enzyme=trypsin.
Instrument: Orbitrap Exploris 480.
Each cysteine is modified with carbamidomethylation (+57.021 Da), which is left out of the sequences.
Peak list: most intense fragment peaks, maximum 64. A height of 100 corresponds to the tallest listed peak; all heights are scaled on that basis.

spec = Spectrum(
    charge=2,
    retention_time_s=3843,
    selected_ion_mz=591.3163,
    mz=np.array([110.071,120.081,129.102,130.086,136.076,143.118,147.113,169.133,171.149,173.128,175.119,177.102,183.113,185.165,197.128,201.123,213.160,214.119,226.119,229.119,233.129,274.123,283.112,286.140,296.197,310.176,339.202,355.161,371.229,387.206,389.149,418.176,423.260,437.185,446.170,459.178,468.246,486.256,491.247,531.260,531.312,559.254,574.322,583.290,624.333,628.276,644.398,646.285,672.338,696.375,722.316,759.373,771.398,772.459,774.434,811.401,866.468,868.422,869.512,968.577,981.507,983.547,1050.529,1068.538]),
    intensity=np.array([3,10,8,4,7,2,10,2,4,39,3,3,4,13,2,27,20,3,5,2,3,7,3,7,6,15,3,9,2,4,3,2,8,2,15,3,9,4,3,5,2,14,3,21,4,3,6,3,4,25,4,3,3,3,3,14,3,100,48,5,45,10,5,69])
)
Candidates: {"ISIGDICIYK": 0.99}
Modifications: only the fixed ones | Molecular formula: C53H88N12O16S | Calculated mass: 1180.6162 Da | Cleavages seen: 9 of 9 | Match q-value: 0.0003 | Measured neutral mass: 1180.618 Da | Order not shown by the fragments: none
Assignments: 129.102 -> y1-18, 130.086 -> y1-17, 136.076 -> Y immonium, 147.113 -> y1, 173.128 -> a2, 183.113 -> b2-18, 201.123 -> b2, 229.119 -> DI internal, 274.123 -> IC internal, 286.140 -> IGD internal, 296.197 -> b3-18, 310.176 -> y2, 371.229 -> b4, 387.206 -> ICI internal, 389.149 -> DIC internal, 423.260 -> y3, 437.185 -> CIY internal, 446.170 -> GDIC internal, 468.246 -> b5-18, 486.256 -> b5, 583.290 -> y4, 696.375 -> y5, 759.373 -> b7, 811.401 -> y6, 868.422 -> y7, 981.507 -> y8, 1050.529 -> y9-18, 1068.538 -> y9